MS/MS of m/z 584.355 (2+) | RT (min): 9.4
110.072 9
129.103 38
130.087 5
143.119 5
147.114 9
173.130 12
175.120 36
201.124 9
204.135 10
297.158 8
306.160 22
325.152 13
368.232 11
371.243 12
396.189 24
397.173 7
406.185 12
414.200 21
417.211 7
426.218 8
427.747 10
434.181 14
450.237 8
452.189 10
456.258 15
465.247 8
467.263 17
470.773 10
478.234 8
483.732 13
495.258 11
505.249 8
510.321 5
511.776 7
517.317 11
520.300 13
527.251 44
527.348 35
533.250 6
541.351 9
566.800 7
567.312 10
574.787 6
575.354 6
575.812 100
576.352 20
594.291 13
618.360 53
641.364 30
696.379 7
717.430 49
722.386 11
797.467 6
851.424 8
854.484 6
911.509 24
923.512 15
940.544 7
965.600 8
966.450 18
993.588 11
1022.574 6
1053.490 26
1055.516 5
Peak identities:
- 175.120: y1 +R
- 371.243: y3 +PV
- 527.348: y4 +R
- 940.544: y8
- 470.773: y8^2
- 641.364: b6
- 797.467: b7 +R
- 993.588: b9 +PV
- 510.321: y4-NH3
- 696.379: y6-NH3
- 923.512: y8-NH3
- 1022.574: y9-NH3
- 965.600: a9
- 575.354: p-H2O^2
- 414.200: int NLAD
- 456.258: int LADR
Suggested sequence: KVNLADRPVR 0.99
Chemical formula: C50H90N18O14 | Explained intensity: 23% | Bond coverage: 4 of 9 | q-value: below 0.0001 | Species: Nitratidesulfovibrio vulgaris | Observed mass: 1166.695 Da | Stretches of unproven order: K1-V2, N3-D6, P8-V9
Probably mixed in: ISDEKENFGK, 2+, precursor 583.79. Ions: y1 147.114, b2 201.124, y2 204.135, y4 465.247, y5 594.291, y6 722.386, y9 1053.490

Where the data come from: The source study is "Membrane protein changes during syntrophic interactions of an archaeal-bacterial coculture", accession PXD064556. The study's record names Nitratidesulfovibrio vulgaris str. Hildenborough and Methanococcus maripaludis S2. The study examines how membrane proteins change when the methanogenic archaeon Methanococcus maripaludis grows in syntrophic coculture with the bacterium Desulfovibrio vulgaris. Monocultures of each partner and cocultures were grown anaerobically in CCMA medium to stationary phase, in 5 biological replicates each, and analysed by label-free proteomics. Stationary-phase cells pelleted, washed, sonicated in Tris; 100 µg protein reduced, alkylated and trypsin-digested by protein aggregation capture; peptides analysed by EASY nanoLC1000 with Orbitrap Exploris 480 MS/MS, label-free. Recorded for this sample: material: whole cells; medium: CCMA medium, anaerobic, 37 °C; time: stationary phase. Enzyme used for proteolysis: trypsin. The fragmentation method was HCD, and the measurements were made on Orbitrap Exploris 480.